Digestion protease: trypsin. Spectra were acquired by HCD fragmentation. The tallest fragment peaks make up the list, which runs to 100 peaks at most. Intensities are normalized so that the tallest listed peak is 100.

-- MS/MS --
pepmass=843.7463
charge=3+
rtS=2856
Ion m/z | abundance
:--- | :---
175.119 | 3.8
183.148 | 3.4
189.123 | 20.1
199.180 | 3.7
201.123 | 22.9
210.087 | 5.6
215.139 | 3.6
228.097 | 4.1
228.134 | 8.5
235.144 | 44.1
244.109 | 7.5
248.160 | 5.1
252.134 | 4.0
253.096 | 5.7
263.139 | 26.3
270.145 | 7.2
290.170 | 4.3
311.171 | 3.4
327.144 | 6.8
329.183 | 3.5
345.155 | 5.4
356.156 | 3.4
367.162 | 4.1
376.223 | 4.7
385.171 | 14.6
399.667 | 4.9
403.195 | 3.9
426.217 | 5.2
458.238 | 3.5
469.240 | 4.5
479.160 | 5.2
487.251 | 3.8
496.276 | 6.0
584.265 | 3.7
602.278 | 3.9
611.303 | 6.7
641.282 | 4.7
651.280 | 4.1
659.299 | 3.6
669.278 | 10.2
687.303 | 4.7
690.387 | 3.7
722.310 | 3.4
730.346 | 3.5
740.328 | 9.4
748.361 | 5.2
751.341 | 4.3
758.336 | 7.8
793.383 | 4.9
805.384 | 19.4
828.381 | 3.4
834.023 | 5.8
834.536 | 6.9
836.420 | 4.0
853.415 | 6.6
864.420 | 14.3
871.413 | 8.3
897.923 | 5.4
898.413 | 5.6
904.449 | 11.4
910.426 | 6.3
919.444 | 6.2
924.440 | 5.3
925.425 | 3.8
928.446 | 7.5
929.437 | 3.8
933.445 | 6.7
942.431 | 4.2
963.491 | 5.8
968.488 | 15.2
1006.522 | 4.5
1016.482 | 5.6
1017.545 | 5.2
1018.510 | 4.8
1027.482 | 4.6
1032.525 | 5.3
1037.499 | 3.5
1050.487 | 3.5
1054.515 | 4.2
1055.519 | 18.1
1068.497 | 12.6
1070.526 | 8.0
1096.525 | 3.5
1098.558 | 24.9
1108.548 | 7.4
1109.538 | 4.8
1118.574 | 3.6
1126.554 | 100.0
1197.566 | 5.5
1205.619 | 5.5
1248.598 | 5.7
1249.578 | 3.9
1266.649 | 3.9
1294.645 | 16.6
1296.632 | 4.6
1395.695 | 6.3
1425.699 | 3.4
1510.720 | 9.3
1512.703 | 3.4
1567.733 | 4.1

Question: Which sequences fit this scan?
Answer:
1. YVLTGRYDSAPATDGSGTALGWTVA (99%)

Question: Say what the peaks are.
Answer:
| m/z | ion |
|---|---|
| 189.12 | y2 |
| 201.12 | internal TV |
| 215.14 | internal LT |
| 235.14 | a2 |
| 244.11 | internal GW |
| 252.13 | internal PAT-H2O |
| 263.14 | b2 |
| 270.15 | internal PAT |
| 290.17 | y3 |
| 327.14 | internal GWT-H2O |
| 345.16 | internal GWT |
| 376.22 | b3 |
| 385.17 | internal PATD |
| 458.24 | y4-H2O |
| 690.39 | b6 |
| 836.42 | b7-NH3 |
| 897.92 | b18-H2O++ |
| 898.41 | b18-NH3++ |
| 933.45 | b19-H2O++ |
| 942.43 | b19++ |
| 968.49 | b8 |
| 1027.48 | b21++ |
| 1037.50 | b9-H2O |
| 1055.52 | b9 |
| 1068.50 | y22-H2O++ |
| 1098.56 | a10 |
| 1108.55 | b10-H2O |
| 1109.54 | b10-NH3 |
| 1126.55 | b10 |
| 1266.65 | a12 |
| 1294.65 | b12 |
| 1395.70 | b13 |
| 1510.72 | b14 |
| 1567.73 | b15 |

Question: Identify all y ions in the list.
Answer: y2 and y3.